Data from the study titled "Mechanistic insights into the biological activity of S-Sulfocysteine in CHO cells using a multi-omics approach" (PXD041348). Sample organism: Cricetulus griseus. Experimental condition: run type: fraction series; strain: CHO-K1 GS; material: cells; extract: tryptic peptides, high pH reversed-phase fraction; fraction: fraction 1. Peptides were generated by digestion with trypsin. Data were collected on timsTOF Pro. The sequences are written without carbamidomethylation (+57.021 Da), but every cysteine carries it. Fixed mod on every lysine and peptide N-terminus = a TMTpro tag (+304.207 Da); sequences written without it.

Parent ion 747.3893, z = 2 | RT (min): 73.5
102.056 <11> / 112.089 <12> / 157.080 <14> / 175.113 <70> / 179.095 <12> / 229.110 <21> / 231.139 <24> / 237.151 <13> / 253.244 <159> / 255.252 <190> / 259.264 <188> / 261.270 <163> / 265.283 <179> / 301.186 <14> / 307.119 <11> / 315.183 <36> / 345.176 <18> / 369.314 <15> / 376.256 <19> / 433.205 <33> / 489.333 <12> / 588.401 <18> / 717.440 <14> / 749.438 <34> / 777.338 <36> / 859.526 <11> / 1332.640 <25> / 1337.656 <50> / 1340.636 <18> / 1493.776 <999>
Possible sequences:
* AIVEAASDEER 90%
Mods: only the fixed ones
Elemental formula: C56[13C]7H105N15[15N]2O24
Calculated mass: 1492.7694 Da
Precursor mass error: -3.6 ppm
Explained intensity: 48%
Bond coverage: 6 of 10
Precursor neutral mass: 1492.764 Da
Assigned peaks: {"y3 +EER": 433.21, "y7": 777.34, "b1 +A": 376.26, "b2 +I": 489.33, "b3 +V": 588.40, "b4 +E": 717.44, "b6 +AA": 859.53, "precursor": 1493.78, "imm(E)": 102.06}